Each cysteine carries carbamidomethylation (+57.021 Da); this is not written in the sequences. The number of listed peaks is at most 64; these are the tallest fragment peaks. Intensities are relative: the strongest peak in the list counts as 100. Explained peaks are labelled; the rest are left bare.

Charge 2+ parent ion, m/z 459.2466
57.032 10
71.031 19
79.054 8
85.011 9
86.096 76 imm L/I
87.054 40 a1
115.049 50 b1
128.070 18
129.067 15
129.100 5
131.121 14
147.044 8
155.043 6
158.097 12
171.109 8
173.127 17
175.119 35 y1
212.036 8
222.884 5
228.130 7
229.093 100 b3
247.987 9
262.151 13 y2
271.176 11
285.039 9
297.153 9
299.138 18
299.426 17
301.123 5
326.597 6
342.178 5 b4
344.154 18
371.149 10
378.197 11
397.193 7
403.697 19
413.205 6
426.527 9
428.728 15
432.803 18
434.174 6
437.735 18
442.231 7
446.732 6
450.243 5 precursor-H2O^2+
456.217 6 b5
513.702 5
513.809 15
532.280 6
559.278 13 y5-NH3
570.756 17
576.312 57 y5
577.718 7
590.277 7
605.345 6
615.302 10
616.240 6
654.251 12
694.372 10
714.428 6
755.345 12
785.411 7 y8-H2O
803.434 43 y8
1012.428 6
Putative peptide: [Carbamyl]-AGGLNSLSR
How sure: fairly confident, 90%
Modified residues: carbamylation on the N-terminus
Theoretical neutral mass: 916.4726 Da
Precursor error: +6.5 ppm
Intensity explained: 46%
Order not fixed by the main ion series: S6-L7

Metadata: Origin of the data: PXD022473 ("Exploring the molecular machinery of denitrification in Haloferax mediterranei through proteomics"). The origin of the sample is Haloferax mediterranei ATCC 33500. The sample: strain: R-4 (ATCC 33500); material: membrane fraction (detergent micelles); genotype: wild type; treatment: anaerobic with 50 mM nitrate (denitrifying); time: 6 days anaerobic incubation; medium: 20% salt water with 0.5% yeast extract; extract: Triton X-100 solubilised membrane proteins; method: reversed-phase peptide LC, positive ESI QTOF, Auto MS/MS. Digest: trypsin. Fragmentation = CID.